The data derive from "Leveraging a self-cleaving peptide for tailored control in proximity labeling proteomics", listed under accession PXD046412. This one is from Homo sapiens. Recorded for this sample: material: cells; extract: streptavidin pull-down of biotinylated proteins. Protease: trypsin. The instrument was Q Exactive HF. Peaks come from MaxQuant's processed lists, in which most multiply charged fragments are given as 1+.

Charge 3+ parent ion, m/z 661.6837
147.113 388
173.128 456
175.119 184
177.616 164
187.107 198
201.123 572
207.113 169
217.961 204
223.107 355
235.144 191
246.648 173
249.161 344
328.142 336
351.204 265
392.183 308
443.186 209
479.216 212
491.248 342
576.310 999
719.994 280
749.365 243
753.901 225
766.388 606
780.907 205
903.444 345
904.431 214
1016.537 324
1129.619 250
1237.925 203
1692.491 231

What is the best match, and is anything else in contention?
LSYLDVYLIHW[Trp->Kynurenin]PQGFK - 90%

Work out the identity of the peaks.
147.113 [y1], 173.128 [a2], 201.123 [b2], 328.142 [HW[Trp->Kynurenin] internal], 351.204 [y3], 392.183 [YLD internal], 479.216 [SYLD internal], 491.248 [YLDV internal], 576.310 [y5], 749.365 [y6-NH3], 753.901 [y12++], 766.388 [y6], 903.444 [y7], 1016.537 [y8], 1129.619 [y9]